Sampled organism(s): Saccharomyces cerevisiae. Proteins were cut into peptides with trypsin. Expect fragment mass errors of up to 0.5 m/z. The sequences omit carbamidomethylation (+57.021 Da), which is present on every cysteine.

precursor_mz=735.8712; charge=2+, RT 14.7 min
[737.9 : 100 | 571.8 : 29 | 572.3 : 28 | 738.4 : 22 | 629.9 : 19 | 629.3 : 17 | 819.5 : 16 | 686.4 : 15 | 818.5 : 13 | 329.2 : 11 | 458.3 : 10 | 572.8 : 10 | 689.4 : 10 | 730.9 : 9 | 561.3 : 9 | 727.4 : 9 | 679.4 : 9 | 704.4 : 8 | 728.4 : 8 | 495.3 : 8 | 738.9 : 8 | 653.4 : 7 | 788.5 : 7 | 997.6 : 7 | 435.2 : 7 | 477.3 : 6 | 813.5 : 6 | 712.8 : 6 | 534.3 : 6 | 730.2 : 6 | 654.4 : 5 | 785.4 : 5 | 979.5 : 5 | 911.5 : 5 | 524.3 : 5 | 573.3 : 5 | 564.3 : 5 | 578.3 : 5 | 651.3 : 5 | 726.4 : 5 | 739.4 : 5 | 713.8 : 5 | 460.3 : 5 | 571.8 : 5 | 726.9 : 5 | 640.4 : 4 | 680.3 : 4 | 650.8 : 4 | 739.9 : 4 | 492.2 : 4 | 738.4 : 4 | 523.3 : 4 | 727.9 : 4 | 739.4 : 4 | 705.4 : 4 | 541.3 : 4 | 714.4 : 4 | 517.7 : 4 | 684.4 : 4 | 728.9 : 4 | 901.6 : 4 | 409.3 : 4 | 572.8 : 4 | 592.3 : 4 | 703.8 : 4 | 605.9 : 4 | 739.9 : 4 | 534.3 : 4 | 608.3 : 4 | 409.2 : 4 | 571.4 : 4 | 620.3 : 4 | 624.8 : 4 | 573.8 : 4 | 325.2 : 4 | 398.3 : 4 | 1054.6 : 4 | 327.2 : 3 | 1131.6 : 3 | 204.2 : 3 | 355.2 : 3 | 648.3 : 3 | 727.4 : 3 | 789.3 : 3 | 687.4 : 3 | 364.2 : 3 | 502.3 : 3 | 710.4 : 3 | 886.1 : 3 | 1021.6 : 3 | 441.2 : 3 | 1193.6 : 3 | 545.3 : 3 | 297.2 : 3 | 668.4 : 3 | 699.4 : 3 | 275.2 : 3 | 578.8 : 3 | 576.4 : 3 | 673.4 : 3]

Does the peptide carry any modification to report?
No modifications to list.

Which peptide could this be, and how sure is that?
VNDPNINGLVCAGK (0.99)

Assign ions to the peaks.
204.2 → y2
275.2 → y3
329.2 → b3
398.3 → a4
409.3 → b4-17
435.2 → y4
534.3 → y5
571.8 → y11^2
629.3 → y6-18 or y12^2
653.4 → b6
686.4 → y13^2 or y7-18
704.4 → y7
705.4 → y7 isotope
818.5 → y8

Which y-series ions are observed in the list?
y2, y3, y4, y5, y7, y8 and y11.